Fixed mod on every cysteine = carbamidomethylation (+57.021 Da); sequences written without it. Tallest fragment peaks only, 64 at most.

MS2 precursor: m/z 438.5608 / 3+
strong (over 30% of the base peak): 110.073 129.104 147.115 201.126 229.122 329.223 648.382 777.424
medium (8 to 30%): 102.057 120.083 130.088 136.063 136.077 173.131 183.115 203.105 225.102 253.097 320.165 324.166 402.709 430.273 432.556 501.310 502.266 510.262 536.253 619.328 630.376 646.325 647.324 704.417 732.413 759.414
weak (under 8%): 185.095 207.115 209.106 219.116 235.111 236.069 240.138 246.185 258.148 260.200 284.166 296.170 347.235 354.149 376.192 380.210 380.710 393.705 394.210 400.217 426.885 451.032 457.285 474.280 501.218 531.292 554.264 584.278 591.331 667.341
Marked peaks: 102.057 is imm(E), 110.073 is imm(H), 129.104 is y1-H2O, 130.088 is y1-NH3, 136.077 is imm(Y), 147.115 is y1, 225.102 is a2, 253.097 is b2, 258.148 is y2-H2O, 324.166 is y5^2+, 354.149 is b3, 380.710 is y6^2+, 393.705 is b7-H2O^2+, 400.217 is y10^3+, 402.709 is b7^2+, 432.556 is parent-H2O^3+, 501.218 is HAYE internal, 510.262 is y4, 531.292 is y9^2+, 536.253 is b5-H2O, 554.264 is b5, 584.278 is b10^2+, 647.324 is y5
ID: DHTTVIHAYEK
Confidence: 99%
Modifications: none
Explained intensity: 35%
Bonds covered: 7 of 10
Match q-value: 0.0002
Precursor neutral mass: 1312.661 Da
Stretches of unproven order: T4-V5, A8-E10

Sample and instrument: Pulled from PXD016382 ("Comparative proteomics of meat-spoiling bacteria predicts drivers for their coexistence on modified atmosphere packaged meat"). Conditions of this sample: material: bacterial cells; medium: meat simulation medium; time: exponential growth phase. Protease for the digest: trypsin. Instrument used: Q Exactive HF-X. Fragmentation used: HCD.